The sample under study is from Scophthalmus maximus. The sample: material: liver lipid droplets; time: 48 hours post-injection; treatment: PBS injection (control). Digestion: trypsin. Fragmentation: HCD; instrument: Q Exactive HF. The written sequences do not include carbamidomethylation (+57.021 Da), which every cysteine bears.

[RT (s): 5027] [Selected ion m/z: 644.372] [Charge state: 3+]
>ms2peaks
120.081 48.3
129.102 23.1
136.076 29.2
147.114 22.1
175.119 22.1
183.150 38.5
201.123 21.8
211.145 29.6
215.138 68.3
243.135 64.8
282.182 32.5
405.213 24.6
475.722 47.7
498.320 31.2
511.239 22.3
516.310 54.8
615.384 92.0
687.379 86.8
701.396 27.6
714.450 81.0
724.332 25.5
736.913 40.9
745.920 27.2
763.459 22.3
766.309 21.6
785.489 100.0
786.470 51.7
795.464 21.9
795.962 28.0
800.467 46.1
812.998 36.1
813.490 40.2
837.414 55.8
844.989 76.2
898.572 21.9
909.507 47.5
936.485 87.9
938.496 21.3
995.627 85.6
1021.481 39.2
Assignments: no ion series assigned
Interpretation: unassigned